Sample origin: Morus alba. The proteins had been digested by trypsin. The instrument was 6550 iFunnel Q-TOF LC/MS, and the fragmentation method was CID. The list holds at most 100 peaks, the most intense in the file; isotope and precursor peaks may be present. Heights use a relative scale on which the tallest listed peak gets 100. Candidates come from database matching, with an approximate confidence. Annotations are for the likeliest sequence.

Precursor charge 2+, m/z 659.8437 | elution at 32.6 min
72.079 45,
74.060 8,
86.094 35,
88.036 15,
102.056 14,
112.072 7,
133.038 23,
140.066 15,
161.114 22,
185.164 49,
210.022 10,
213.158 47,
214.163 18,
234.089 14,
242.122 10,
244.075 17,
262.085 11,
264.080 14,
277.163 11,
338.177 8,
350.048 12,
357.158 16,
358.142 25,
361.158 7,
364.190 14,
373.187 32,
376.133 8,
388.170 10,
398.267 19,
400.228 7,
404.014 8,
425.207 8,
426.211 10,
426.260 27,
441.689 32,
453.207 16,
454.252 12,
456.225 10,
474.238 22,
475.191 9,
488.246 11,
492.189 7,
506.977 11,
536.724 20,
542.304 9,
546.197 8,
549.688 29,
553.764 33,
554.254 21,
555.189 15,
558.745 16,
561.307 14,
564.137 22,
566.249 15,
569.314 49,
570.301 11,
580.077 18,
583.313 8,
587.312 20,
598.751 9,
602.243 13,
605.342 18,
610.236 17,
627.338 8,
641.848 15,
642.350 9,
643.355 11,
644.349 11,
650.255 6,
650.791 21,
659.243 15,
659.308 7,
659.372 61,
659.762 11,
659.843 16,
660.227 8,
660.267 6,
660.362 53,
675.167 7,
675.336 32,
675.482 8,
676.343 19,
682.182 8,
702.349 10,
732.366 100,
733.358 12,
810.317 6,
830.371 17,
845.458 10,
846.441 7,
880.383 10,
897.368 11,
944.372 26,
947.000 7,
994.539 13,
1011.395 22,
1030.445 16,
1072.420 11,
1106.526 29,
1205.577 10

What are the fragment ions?
y6 at 675.336, y6^2 at 338.177, y7 +G at 732.366, y8 +I at 845.458, y10 +C[+57.0215]T at 1106.526, y10^2 at 553.764, y11 +V at 1205.577, b2 +IV at 213.158, b3 +C[+57.0215] at 373.187, b4 +T at 474.238, b5 +I at 587.312, b6 +G at 644.349, b4-H2O at 456.225, b5-H2O at 569.314, a2 at 185.164, p^2 at 659.843, immonium V at 72.079, immonium T at 74.060, immonium L/I at 86.094, b2+i at 214.163, y6+i at 676.343

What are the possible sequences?
IVC[+57.0215]TIGPSTNTR
How sure: 99%

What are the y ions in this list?
y6, y7, y8, y10 and y11.

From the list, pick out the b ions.
b2, b3, b4, b5 and b6.

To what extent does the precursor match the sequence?
From the calculated m/z, 659.8428, an error of +1.3 ppm follows.